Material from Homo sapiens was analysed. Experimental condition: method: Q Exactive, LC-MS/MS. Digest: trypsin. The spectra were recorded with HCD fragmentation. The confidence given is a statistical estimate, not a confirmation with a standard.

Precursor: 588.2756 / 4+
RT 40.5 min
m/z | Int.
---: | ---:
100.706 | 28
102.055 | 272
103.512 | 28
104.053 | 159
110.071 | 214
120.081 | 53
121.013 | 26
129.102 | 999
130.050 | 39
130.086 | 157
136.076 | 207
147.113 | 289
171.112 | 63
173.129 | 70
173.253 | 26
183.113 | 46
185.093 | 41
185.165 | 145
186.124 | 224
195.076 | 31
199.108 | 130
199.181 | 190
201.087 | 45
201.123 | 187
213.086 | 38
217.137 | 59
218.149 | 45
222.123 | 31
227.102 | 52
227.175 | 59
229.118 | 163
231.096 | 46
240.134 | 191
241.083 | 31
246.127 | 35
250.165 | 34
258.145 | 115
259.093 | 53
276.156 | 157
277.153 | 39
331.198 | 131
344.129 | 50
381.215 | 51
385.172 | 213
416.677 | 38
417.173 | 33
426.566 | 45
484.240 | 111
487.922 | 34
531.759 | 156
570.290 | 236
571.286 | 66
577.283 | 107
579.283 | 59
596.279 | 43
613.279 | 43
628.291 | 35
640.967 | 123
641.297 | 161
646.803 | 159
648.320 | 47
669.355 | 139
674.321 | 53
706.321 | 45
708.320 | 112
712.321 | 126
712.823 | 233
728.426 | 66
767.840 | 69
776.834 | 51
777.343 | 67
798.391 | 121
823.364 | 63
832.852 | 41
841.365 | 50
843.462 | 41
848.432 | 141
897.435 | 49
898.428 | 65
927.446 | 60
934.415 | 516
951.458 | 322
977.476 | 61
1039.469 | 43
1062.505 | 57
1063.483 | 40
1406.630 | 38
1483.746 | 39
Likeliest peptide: GKPTGEVEEMTEKPEMTAEEK (confidence 0.99)
Calculated mass: 2349.0716 Da
Precursor mass error: +0.7 ppm
Intensity explained: 51%
Bonds covered: 13 of 20
Protein: Cilia- and flagella-associated protein 36 (CFAP36, Q96G28)
Order not fixed by the main ion series: G1-K2, P3-E6, P14-E15, T17-E19
Fragment annotation:
ion	m/z
imm(E)	102.055
imm(M)	104.053
y(1)-H2O	129.102
y(1)-NH3	130.086
y(1)	147.113
b(2)	186.124
y(2)-H2O	258.145
y(2)	276.156
internal PTGE	385.172
internal EKPE	484.240
y(9)²⁺	531.759
b(6)	570.290
y(5)	577.283
y(10)²⁺	596.279
internal PTGEVE	613.279
y(11)²⁺	646.803
b(7)	669.355
y(6)	708.320
y(12)²⁺	712.321
y(13)-H2O²⁺	767.840
y(13)²⁺	776.834
b(8)	798.391
y(14)-NH3²⁺	832.852
y(14)²⁺	841.365
b(9)	927.446
y(8)	934.415
y(9)	1062.505
y(12)-NH3	1406.630